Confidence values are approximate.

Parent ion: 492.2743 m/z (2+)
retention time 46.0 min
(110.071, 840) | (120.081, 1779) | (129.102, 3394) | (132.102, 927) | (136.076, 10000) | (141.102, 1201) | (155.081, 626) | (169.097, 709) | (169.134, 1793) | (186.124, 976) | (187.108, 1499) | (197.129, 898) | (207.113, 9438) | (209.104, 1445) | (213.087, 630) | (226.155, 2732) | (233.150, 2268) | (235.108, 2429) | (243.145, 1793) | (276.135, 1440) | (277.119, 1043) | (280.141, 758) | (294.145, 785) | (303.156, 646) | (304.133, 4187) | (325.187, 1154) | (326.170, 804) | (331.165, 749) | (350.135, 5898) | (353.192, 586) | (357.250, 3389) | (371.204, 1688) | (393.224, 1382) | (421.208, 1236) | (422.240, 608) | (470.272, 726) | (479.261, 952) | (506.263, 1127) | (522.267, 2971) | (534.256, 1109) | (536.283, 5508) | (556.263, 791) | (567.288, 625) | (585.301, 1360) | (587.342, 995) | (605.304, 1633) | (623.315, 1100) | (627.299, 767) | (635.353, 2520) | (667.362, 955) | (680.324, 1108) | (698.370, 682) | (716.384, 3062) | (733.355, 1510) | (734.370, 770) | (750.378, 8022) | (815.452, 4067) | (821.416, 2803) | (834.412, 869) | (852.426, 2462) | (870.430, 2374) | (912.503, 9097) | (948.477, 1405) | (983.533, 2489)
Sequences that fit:
1. APVETEPKL (almost certain, 99%)
Modifications: none | Source protein: Autophagy-related protein 2 homolog B (ATG2B, Q96BY7) | Residues: 246-254 | Taxon: Homo sapiens | Measured neutral mass: 982.534 Da | Order not shown by the fragments: T5-E6, P7-K8
Assigned peaks: 132.102 [y1]; 141.102 [a2]; 169.097 [b2]; 357.250 [y3]; 587.342 [y5]; 627.299 [b6]; 698.370 [y6-H2O]; 716.384 [y6]; 815.452 [y7]; 912.503 [y8]
Looks chimeric with: YADVGGKQF, charge 2, m/z 492.74; its peaks: 235.108 [b2]; 294.145 [y2]; 350.135 [b3]; 422.240 [y3]; 479.261 [y4]; 536.283 [y5]; 635.353 [y6]; 750.378 [y7]; 821.416 [y8]

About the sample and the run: Source organism: Homo sapiens. Sample conditions: material: primary tumor tissue (rectum); clinical group: rectum adenocarcinoma; extract: HLA class I peptides (W6/32 immunoprecipitation). Data were acquired on peptides that had not been treated with a protease. Source instrument: Orbitrap Ascend.